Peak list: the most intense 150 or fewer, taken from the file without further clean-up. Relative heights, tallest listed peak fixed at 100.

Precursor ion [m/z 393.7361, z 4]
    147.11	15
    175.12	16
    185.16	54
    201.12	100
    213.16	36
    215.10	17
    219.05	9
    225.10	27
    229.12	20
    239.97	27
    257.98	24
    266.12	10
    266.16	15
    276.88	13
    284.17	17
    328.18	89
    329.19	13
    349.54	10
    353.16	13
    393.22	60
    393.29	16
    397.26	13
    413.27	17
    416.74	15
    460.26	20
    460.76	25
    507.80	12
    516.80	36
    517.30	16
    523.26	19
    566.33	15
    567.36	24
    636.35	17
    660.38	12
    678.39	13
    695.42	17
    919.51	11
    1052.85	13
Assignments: internal LS (201.12), b(3) (328.18), a(2) (185.16), y(9)^2 (516.80), b(2) (213.16), internal SH (225.10), y(5) (567.36), y(8)^2 (460.26), internal DI (229.12), y(2) (284.17), y(6) (695.42), internal IVLS (413.27), internal VD (215.10), y(9)^2+i (517.30), y(10)^2 (566.33), y(1) (147.11), y(7)^2 (416.74), y(2)-H2O (266.16), y(3) (397.26), b(3)+i (329.19), y(6)-NH3 (678.39), internal SHQ (353.16), y(9)-H2O^2 (507.80), y(8) (919.51)
Top candidate: IVDIVLSHQGIIHK (prob. 99%)
Monoisotopic mass: 1570.9195 Da; Cleavages seen: 11 of 13; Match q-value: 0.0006; Neutral mass: 1570.915 Da

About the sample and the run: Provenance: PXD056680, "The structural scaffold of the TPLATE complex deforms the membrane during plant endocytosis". The sample was obtained from Arabidopsis thaliana. The protease here was trypsin.